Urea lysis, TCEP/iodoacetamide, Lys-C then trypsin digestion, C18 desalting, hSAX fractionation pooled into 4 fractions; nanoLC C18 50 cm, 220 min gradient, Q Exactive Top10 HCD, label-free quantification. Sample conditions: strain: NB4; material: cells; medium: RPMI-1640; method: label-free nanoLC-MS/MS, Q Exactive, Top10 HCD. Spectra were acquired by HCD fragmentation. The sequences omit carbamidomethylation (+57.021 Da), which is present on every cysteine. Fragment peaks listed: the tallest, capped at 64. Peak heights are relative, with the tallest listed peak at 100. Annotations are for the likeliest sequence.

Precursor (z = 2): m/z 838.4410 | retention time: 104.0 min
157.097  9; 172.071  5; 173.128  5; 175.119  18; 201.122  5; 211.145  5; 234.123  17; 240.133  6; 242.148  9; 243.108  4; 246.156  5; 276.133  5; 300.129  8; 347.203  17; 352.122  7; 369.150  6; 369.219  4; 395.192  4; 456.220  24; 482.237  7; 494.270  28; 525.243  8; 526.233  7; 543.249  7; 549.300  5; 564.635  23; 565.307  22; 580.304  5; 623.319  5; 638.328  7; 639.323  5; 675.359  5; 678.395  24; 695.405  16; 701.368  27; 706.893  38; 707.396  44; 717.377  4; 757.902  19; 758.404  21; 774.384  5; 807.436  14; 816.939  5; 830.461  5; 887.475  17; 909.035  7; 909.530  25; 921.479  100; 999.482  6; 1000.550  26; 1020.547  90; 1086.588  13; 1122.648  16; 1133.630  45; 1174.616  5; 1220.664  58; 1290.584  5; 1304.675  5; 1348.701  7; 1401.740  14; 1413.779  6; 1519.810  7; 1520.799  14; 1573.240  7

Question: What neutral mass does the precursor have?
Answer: 1674.867 Da; that is (m/z − 1.00728) times 2.

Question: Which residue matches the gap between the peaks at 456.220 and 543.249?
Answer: Taking the difference yields 87.029, in agreement with serine (S), residue mass 87.032.

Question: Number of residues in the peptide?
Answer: 15 amino acid residues.

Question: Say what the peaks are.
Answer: [(157.097, "b1+"), (172.071, "internal-GN"), (173.128, "internal-SL-CO"), (175.119, "y1+"), (201.122, "internal-SL"), (243.108, "internal-NQ"), (246.156, "y2+"), (300.129, "internal-GNQ"), (347.203, "y3+"), (456.220, "b4+"), (494.270, "y4+"), (525.243, "b5-H2O+"), (543.249, "b5+"), (565.307, "y5+"), (638.328, "b6-H2O+"), (678.395, "y6+"), (807.436, "y7+"), (921.479, "y8+"), (1020.547, "y9+"), (1133.630, "y10+"), (1220.664, "y11+")]

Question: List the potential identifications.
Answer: (carb)-IGNQSLVNELAFTAR
Match probability: 99%
Could also be: none

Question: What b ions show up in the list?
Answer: b1, b4 and b5.

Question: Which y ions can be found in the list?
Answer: y1, y2, y3, y4, y5, y6, y7, y8, y9, y10 and y11.

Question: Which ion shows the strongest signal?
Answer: The signal at m/z 921.479 corresponds to y8+, namely the last 8 residues (NELAFTAR), charge 1+.